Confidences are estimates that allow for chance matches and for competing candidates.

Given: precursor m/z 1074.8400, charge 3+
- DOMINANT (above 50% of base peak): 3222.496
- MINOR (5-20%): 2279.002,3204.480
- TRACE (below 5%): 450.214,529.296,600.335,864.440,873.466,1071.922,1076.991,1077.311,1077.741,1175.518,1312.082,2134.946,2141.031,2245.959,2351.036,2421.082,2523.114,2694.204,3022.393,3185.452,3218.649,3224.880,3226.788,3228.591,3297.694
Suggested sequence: ISSIQATTAAGSGHPTSC[Carbamidomethyl]C[Carbamidomethyl]SAAEIMAVLFFH
Conf.: very likely, 90%
Modified residues: carbamidomethylation on C18 and carbamidomethylation on C19
Chemical formula: C138H216N38O45S3
Calculated mass: 3221.4944 Da
Matched intensity: 79%
Backbone bonds with an ion: 10 of 30
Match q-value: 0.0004
Protein match: Transketolase (Tkt, P40142)
Location: 24-54
Taxon: Mus musculus
Precursor neutral mass: 3221.498 Da
Termini: one end was not made by the enzyme
Order not fixed by the main ion series: I1-S2, S3-Q5, G11-S12, G13-E23, M25-L28, F29-H31
Matched peaks: 450.214 (y3), 529.296 (b5), 600.335 (b6), 864.440 (y7), 873.466 (b9), 1175.518 (y22^2+), 1312.082 (y25^2+), 2134.946 (y19), 2245.959 (b23), 2279.002 (y21), 2421.082 (y23), 2694.204 (y26), 3022.393 (y29), 3222.496 (parent)

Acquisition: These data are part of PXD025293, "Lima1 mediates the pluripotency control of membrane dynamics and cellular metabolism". organism=Mus musculus. Conditions of this sample: treatment: proximity-dependent biotinylation of Lima1 interactors; extract: anti-biotin antibody enrichment of biotinylated peptides. Protease for the digest: trypsin. Instrument = timsTOF Pro. Peaks come from MaxQuant's processed lists, in which most multiply charged fragments are given as 1+.